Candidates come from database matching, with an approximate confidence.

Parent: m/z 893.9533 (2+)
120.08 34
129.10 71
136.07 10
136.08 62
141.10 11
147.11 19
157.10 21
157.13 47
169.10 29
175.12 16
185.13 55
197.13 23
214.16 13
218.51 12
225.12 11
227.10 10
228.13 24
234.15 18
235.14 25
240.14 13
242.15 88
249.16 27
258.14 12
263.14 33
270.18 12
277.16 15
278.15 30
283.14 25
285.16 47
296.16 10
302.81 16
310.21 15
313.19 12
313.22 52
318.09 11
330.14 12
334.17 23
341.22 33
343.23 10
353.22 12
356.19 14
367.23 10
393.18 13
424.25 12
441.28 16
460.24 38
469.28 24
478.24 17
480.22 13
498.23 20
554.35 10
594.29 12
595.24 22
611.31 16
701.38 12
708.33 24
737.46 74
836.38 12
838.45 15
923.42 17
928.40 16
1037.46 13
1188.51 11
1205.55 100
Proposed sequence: ALGVQLPANSQLSDDMK, probability 99%
Modified residues: none
Theoretical neutral mass: 1785.8931 Da
Precursor error: -0.6 ppm
Intensity explained: 51%
Bonds covered: 13 of 16
Protein match: Lipoprotein (PMI1172, B4EVV9)
Observed mass: 1785.892 Da
Fragment annotation:
  129.10 y1-H2O
  147.11 y1
  157.13 a2
  185.13 b2
  214.16 a3
  242.15 b3
  270.18 LGV internal
  278.15 y2
  283.14 PAN internal
  285.16 GVQ internal
  313.22 a4
  318.09 SDD internal
  330.14 NSQ internal
  341.22 b4
  393.18 y3
  441.28 a5
  469.28 b5
  498.23 PANSQ internal
  595.24 y5
  611.31 PANSQL internal
  708.33 y6
  836.38 y7
  923.42 y8
  1037.46 y9
  1205.55 y11

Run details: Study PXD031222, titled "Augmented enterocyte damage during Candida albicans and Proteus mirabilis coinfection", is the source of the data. Organisms in this study: Candida albicans and Proteus mirabilis HI4320. Recorded for this sample: strain: HI4320; medium: KBM cell culture medium; treatment: none (unconditioned medium); time: 5 h. The proteins were cleaved with trypsin. What were the spectra measured on? Q Exactive HF.